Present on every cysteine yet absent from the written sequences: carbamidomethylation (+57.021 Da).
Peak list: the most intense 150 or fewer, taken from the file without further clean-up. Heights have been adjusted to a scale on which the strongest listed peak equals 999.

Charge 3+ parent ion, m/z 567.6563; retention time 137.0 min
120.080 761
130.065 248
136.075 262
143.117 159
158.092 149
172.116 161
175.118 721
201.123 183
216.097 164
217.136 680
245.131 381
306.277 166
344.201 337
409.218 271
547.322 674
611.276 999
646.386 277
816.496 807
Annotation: {"816.496": "y8", "175.118": "y1", "547.322": "y5", "646.386": "y6", "216.097": "b2", "158.092": "y1-NH3"}
Leading candidate: SQGSIEALVGLVTTVAR
Reliability: 90%
Chemical formula: C73H129N21O25; Monoisotopic mass: 1699.9468 Da; Cleavages seen: 5 of 16; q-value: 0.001; Observed mass: 1699.947 Da; Residues whose order the peaks leave open: S1-Q2, G3-V9, G10-L11, T13-A16

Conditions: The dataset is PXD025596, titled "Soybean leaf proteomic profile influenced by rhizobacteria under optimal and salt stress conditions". The sample is from Glycine max. Sample conditions: material: leaf; setting: growth chamber, vermiculite; time: 28 days after planting. Protein cleavage by trypsin. Instrument used: Q Exactive HF.